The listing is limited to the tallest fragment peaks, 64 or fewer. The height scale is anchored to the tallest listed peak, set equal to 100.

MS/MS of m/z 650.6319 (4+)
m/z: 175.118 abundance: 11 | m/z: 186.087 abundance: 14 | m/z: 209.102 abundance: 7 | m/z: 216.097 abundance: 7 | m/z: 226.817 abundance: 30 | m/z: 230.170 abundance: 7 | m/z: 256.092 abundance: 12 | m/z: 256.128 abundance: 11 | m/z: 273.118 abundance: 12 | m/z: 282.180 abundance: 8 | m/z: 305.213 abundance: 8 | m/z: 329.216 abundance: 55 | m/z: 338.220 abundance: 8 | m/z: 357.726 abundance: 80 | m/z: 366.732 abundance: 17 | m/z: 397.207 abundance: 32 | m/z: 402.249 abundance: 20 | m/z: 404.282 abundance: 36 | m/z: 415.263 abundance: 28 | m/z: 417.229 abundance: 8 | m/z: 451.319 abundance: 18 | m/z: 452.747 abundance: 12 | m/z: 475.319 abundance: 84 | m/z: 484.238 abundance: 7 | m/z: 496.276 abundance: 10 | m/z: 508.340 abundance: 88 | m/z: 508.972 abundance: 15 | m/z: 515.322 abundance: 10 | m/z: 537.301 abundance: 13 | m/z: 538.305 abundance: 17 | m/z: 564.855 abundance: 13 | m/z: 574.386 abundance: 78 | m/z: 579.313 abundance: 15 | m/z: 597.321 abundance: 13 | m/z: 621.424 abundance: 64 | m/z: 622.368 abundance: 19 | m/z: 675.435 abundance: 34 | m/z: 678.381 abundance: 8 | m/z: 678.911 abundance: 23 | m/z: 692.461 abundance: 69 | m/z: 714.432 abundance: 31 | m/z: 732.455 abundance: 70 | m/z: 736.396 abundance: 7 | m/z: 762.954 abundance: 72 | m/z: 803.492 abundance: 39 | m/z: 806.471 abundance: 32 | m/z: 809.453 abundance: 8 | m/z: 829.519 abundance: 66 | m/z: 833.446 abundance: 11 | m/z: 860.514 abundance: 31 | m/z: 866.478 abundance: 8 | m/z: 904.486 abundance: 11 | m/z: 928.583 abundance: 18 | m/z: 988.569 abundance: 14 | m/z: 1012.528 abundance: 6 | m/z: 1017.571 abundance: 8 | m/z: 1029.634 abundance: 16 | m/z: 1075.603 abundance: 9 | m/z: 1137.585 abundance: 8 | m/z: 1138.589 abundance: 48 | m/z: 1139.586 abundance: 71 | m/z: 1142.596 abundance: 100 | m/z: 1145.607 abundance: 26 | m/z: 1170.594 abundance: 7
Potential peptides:
1. [+304.2071]-VAVTGAGQSPALDVTVHAIGK[+304.2071] - 99%
Matched intensity: 64%; Cleavages seen: 20 of 20; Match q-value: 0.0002; Neutral mass: 2598.498 Da
Peak annotations:
ion	m/z
internal GQ	186.087
internal HA	209.102
internal QS	216.097
internal SPA	256.128
internal GQS	273.118
internal PAL	282.180
tag ion	305.213
y4-NH3^2	338.220
internal PALD	397.207
b1	404.282
y5^2	415.263
y1	451.319
b2	475.319
internal PALDV	496.276
y2	508.340
y12^3	508.972
y7^2	515.322
y8^2	564.855
b3	574.386
internal PALDVT	597.321
y3	621.424
y9^2	622.368
b4	675.435
y10^2	678.911
y4	692.461
y11^2	714.432
b5	732.455
y12^2	762.954
b6	803.492
y13^2	806.471
y5	829.519
b7	860.514
y6	928.583
b8	988.569
y7	1029.634
b9	1075.603

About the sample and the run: The protease here was trypsin. Mass spectrometer used: Orbitrap Fusion Lumos.